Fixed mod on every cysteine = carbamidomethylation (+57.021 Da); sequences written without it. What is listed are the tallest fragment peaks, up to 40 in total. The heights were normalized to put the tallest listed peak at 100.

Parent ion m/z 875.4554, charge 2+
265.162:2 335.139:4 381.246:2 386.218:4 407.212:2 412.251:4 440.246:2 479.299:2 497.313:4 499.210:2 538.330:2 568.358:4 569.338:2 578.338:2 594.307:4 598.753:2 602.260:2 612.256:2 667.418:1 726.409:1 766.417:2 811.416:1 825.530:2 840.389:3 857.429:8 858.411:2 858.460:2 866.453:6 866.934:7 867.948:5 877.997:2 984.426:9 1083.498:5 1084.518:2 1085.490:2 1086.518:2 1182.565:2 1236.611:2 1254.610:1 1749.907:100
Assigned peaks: 386.218 (y3+), 412.251 (b9++), 479.299 (b5-H2O+), 497.313 (b5+), 594.307 (y5+), 667.418 (b7+), 811.416 (y16++), 840.389 (y7+), 866.453 (parent-H2O++), 866.934 (parent-NH3++), 984.426 (y9+), 1083.498 (y10+), 1182.565 (y11+), 1749.907 (parent+)
Proposed sequence: KPSIAAVVGSMDAHPNR
How sure: near certain, 99%
PTMs: none; Calculated mass: 1748.8992 Da; Share of listed intensity explained: 71%; Bonds covered: 9 of 16; Source protein: Protein argonaute-2 (AGO2, Q9UKV8); Organism: Homo sapiens; Precursor neutral mass: 1748.896 Da; Stretches of unproven order: P2-A5, M11-D12, A13-H14, P15-R17

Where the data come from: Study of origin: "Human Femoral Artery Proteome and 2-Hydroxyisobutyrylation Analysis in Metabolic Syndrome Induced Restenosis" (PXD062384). Sample organism: Homo sapiens. The protein sample was treated with trypsin for digestion. Measured on timsTOF Pro. Processing: isotope clusters collapsed and converted to charge 1; other peaks left as measured.